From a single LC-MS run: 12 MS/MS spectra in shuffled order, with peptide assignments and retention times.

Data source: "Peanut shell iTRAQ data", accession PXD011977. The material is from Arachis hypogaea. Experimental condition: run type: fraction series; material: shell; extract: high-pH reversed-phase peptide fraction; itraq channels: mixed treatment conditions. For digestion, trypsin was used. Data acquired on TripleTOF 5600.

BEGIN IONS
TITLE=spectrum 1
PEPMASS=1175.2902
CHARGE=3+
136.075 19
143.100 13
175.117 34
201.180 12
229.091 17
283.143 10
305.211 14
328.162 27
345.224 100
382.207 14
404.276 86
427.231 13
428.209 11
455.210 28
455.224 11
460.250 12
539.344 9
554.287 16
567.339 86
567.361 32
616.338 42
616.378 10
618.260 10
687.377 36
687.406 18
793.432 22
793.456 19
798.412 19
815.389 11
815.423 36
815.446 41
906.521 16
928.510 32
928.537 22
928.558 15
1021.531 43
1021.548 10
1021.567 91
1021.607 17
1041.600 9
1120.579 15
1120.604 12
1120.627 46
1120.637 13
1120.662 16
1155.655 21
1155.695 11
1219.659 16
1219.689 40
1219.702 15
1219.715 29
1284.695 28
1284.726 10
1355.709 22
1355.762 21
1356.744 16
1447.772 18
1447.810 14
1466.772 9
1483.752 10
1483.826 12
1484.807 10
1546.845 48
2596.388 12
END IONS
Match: [iTRAQ8plex]-VYPELDVVGGNVVTMYQAENLIQAGVDGLR
Confidence: 0.99
Other possibilities: none found
What each peak is: 345.224 y3+, 404.276 b1+, 567.339 b2+, 1546.845 b12+, 1120.627 b7+, 616.338 y6+, 815.446 y8+, 1219.689 b8+, 687.377 y7+, 815.423 y15-NH3++, 175.117 y1+, 928.510 y9+, 455.210 internal-PELD, 1284.695 y12+, 328.162 internal-VGGN, 793.432 b4+, 1355.709 y13+, 1155.655 y11+, 136.075 imm Y, 798.412 y8-NH3+, 1447.772 b11+, 229.091 internal-GGN, 906.521 b5+, 305.211 whole tag, 460.250 y4+, 1021.548 b6+, 539.344 a2+, 1041.600 y10+, 1466.772 y14-NH3+
tR = 59.2 min

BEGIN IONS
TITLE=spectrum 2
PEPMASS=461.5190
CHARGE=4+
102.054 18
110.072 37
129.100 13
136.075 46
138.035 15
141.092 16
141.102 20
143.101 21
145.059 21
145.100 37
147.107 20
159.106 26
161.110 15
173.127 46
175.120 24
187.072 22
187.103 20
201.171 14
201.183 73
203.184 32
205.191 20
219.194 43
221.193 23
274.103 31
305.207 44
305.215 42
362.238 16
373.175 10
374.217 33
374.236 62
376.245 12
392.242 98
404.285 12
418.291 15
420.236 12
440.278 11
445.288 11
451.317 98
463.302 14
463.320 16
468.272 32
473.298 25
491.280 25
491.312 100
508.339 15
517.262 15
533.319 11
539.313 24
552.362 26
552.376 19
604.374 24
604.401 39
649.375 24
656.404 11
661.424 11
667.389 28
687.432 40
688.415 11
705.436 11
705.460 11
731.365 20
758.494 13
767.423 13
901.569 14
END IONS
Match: [iTRAQ8plex]-SVLTVSGEVDTK[iTRAQ8plex]
Confidence: 0.99
Other possibilities: none found
What each peak is: 491.312 b2+, 451.317 y1+, 392.242 b1+, 687.432 b4-H2O+, 604.401 b3+, 274.103 internal-SGE, 667.389 y3+, 552.362 y2+, 473.298 b2-H2O+, 649.375 y3-H2O+, 102.054 imm E, 463.320 a2+, 705.436 b4+
tR = 16.4 min

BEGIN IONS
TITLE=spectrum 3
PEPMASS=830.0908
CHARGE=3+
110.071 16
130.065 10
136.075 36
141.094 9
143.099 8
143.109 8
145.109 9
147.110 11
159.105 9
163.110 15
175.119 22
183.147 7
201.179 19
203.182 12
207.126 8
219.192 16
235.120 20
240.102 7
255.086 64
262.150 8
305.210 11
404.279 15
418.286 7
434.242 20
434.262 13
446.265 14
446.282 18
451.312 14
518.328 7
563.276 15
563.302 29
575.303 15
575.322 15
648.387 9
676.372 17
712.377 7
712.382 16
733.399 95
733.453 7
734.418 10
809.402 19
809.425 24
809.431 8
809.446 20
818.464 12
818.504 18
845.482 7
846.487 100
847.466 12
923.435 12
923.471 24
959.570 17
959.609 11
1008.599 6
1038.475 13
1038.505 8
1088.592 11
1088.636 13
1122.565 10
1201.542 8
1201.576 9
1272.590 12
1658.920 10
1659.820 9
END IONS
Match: [iTRAQ8plex]-EELGLIEQAYDNPHEALSR
Confidence: 0.99
Other possibilities: none found
What each peak is: 846.487 b5+, 733.399 b4+, 136.075 imm Y, 563.302 b2+, 923.471 y8+, 809.425 y7+, 175.119 y1+, 235.120 internal-PH, 959.570 b6+, 676.372 b3+, 110.071 imm H, 575.322 y5+, 446.265 y4+, 434.262 b1+, 1272.590 y11+, 305.210 whole tag, 1201.576 y10+, 648.387 a3+, 262.150 y2+, 1038.505 y9+, 207.126 internal-PH-CO, 712.377 y6+
tR = 31.3 min

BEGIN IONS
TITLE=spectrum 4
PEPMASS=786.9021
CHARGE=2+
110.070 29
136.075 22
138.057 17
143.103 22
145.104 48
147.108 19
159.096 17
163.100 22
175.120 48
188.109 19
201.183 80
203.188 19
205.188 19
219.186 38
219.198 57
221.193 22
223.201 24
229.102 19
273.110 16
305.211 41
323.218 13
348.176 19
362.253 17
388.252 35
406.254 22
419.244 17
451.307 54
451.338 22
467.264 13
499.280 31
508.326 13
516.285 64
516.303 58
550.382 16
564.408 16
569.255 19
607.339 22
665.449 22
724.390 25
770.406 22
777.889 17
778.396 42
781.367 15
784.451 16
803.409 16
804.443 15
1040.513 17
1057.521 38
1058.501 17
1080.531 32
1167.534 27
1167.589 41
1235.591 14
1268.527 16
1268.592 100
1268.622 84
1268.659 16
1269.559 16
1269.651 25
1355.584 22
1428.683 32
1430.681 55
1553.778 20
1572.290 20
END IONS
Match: [iTRAQ8plex]-TSNYASEPMLR
Confidence: 0.99
Other possibilities: none found
What each peak is: 1268.592 b9-NH3+, 516.303 y4+, 175.120 y1+, 778.396 p-NH3++, 1057.521 b7+, 1080.531 y9+, 499.280 y4-NH3+, 1167.534 y10+, 136.075 imm Y, 406.254 b1+, 770.406 b4+, 607.339 b3+, 777.889 p-H2O++, 419.244 y3+, 803.409 y7+
tR = 12.6 min

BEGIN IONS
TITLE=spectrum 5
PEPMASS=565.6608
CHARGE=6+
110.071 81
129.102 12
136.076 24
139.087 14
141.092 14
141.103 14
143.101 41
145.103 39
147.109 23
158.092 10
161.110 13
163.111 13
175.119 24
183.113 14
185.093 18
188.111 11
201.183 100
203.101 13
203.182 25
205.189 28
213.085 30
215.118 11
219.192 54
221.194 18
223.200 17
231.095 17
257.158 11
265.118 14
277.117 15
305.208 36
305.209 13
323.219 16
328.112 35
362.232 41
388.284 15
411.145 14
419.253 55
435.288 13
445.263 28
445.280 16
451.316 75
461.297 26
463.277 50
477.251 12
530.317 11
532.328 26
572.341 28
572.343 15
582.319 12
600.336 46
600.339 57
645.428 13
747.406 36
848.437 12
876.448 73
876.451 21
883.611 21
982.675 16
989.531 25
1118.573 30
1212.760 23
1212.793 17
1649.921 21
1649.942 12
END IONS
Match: [iTRAQ8plex]-GTHFEIEVK[iTRAQ8plex]PDDTVTEVK[iTRAQ8plex]K[iTRAQ8plex]
Confidence: 0.99
Other possibilities: none found
What each peak is: 110.071 imm H, 451.316 y1+, 600.339 b3+, 463.277 b2+, 362.232 b1+, 747.406 b4+, 328.112 internal-PDD, 1118.573 b7+, 445.263 b2-H2O+, 989.531 b6+, 883.611 y2+, 876.451 b5+, 982.675 y3+, 572.343 a3+, 305.209 whole tag, 435.288 a2+, 1649.942 b9+, 582.319 b3-H2O+
tR = 15.5 min

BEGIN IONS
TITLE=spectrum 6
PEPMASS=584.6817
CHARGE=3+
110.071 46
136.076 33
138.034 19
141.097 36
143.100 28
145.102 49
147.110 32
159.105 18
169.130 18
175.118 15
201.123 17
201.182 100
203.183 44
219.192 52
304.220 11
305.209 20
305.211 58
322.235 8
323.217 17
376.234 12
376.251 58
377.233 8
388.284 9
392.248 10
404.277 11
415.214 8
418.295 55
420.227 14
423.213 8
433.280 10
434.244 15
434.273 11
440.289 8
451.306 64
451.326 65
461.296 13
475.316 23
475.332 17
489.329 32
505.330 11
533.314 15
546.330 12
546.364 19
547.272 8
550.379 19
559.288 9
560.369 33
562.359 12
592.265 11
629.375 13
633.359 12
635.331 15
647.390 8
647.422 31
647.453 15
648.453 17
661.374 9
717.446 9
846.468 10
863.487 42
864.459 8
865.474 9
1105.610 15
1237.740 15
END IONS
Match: [iTRAQ8plex]-IGATTDLEPVK[iTRAQ8plex]
Confidence: 0.99
Other possibilities: none found
What each peak is: 451.326 y1+, 418.295 b1+, 863.487 b6+, 475.316 b2+, 546.364 b3+, 550.379 y2+, 647.453 y3+, 1105.610 b8+
tR = 17.6 min

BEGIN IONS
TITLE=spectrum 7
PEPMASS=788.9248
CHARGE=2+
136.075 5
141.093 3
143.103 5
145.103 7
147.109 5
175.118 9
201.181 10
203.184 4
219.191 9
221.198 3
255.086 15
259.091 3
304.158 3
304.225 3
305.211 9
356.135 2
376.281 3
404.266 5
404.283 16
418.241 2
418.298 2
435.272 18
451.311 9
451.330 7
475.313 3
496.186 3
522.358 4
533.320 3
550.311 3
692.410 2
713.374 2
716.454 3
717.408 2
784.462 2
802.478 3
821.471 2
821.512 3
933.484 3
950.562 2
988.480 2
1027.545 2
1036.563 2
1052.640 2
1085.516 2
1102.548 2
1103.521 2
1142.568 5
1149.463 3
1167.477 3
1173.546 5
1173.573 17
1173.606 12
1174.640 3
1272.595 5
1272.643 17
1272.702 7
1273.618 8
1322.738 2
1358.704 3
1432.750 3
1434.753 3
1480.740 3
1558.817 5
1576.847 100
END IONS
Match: [iTRAQ8plex]-VANQFYDFIR
Confidence: 0.99
Other possibilities: none found
What each peak is: 1576.847 p+, 435.272 y3+, 1173.573 y9+, 1272.643 b8-NH3+, 404.283 b1+, 175.118 y1+, 305.211 whole tag, 136.075 imm Y, 1142.568 b7+, 475.313 b2+, 376.281 a1+, 717.408 b4+, 988.480 y7+, 1027.545 b6+, 418.241 y3-NH3+, 1102.548 y8+, 1085.516 y8-NH3+, 713.374 y5+
tR = 38.8 min

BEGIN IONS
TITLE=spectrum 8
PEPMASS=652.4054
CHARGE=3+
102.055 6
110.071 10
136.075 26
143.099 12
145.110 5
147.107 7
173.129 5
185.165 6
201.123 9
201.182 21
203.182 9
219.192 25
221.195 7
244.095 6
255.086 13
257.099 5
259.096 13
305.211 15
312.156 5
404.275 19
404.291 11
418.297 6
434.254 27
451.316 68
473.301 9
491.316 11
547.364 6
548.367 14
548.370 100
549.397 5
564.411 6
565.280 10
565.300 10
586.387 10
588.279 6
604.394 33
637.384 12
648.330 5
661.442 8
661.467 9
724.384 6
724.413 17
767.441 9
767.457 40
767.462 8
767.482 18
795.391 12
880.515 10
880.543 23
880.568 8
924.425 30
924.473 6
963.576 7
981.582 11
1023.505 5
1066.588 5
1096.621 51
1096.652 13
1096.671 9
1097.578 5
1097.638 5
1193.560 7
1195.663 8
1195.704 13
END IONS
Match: [iTRAQ8plex]-VSLYLTDVVLPK[iTRAQ8plex]
Confidence: 0.99
Other possibilities: none found
What each peak is: 548.370 y2+, 451.316 y1+, 1096.621 b7+, 604.394 b3+, 136.075 imm Y, 880.543 b5+, 404.275 b1+, 305.211 whole tag, 1195.704 b8+, 981.582 b6+, 491.316 b2+, 586.387 b3-H2O+, 473.301 b2-H2O+, 661.467 y3+, 201.123 internal-SL, 767.462 b4+, 963.576 b6-H2O+, 173.129 internal-SL-CO
tR = 44.6 min

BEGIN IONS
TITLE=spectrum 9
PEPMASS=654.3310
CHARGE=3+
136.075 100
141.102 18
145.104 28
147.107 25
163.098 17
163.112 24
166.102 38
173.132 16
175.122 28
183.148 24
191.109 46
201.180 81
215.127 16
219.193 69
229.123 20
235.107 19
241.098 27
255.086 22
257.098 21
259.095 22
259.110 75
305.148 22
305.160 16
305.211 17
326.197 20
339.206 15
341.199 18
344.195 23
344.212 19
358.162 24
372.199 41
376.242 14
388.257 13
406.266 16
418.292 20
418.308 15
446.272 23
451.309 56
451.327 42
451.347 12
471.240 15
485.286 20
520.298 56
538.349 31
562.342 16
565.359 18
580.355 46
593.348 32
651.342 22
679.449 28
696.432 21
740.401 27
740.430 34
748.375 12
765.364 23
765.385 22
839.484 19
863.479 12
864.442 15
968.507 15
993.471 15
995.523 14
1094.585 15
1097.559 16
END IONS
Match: [iTRAQ8plex]-TNMNVEEVFFSIAR
Confidence: 0.90
Other possibilities: none found
What each peak is: 520.298 b2+, 593.348 y5+, 175.122 y1+, 740.401 y6+, 446.272 y4+, 651.342 b3+, 765.385 b4+, 839.484 y7+, 305.211 whole tag, 406.266 b1+, 1097.559 y9+, 215.127 y4-NH3++, 968.507 y8+, 864.442 b5+, 748.375 b4-NH3+
tR = 53.6 min

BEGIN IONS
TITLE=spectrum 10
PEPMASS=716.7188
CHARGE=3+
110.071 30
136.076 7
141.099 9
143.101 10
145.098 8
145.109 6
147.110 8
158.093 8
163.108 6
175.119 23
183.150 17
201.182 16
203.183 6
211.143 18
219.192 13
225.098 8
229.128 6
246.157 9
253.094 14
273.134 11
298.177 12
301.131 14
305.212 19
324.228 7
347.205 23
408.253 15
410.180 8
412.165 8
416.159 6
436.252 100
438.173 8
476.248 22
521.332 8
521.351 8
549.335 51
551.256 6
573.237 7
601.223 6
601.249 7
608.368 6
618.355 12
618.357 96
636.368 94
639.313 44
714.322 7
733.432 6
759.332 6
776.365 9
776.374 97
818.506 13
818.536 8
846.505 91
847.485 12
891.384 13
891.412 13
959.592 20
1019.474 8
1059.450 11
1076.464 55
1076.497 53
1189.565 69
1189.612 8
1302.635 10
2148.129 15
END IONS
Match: [iTRAQ8plex]-MLSPLILGQDHYETAR
Confidence: 0.99
Other possibilities: none found
What each peak is: 436.252 b1+, 618.357 b3-H2O+, 636.368 b3+, 846.505 b5+, 1189.565 y10+, 1076.464 y9+, 549.335 b2+, 639.313 y5+, 110.071 imm H, 175.119 y1+, 347.205 y3+, 476.248 y4+, 959.592 b6+, 305.212 whole tag, 211.143 internal-PL, 183.150 internal-PL-CO, 408.253 a1+, 301.131 internal-HY, 253.094 internal-DH, 818.506 a5+, 891.384 y7+, 298.177 internal-LSP, 1059.450 y9-NH3+, 273.134 internal-HY-CO, 1302.635 y11+, 246.157 y2+, 776.365 y6+, 521.351 a2+, 158.093 y1-NH3+, 1019.474 y8+, 438.173 internal-GQDH, 225.098 internal-DH-CO, 136.076 imm Y, 324.228 internal-PLI, 229.128 y2-NH3+, 733.432 b4+, 416.159 internal-DHY, 608.368 a3+, 759.332 y6-NH3+
tR = 30.4 min

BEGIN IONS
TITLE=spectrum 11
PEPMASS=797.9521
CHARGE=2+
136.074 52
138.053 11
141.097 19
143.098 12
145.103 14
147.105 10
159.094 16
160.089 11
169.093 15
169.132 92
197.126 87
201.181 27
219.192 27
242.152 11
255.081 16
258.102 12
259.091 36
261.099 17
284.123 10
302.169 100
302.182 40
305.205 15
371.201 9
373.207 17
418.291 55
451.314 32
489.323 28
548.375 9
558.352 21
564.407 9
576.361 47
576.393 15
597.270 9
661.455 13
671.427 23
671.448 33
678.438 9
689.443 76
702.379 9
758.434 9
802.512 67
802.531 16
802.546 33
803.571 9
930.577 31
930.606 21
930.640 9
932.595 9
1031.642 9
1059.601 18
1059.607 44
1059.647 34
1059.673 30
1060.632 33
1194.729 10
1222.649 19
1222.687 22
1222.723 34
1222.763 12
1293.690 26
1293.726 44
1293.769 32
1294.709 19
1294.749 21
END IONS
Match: [iTRAQ8plex]-LASIIQEYAPVS
Confidence: 0.99
Other possibilities: none found
What each peak is: 302.169 y3+, 689.443 b4+, 418.291 b1+, 136.074 imm Y, 576.361 b3+, 1293.726 b9+, 1059.647 b7+, 930.577 b6+, 489.323 b2+, 671.427 b4-H2O+, 1222.687 b8+, 558.352 b3-H2O+, 373.207 y4+, 802.531 b5+, 548.375 a3+
tR = 56.0 min

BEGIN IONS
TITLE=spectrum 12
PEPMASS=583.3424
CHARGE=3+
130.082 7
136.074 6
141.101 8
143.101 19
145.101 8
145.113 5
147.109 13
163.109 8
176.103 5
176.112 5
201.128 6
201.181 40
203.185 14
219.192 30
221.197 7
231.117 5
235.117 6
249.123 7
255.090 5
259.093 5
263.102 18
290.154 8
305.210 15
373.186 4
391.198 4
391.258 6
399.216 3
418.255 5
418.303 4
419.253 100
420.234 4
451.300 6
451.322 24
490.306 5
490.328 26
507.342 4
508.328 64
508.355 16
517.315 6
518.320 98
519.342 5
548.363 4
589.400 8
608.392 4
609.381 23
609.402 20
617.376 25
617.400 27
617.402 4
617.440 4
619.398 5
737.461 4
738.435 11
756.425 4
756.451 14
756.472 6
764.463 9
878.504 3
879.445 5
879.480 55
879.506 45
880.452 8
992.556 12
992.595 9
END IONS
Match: [iTRAQ8plex]-NVVFDIFTGK[iTRAQ8plex]
Confidence: 0.99
Other possibilities: none found
What each peak is: 419.253 b1+, 518.320 b2+, 508.328 y2+, 879.480 b5+, 617.400 b3+, 490.328 a2+, 451.322 y1+, 609.381 y3+, 263.102 internal-FD, 305.210 whole tag, 756.451 y4+, 992.556 b6+, 738.435 y4-H2O+, 764.463 b4+, 589.400 a3+, 249.123 internal-FT, 391.258 a1+
tR = 43.2 min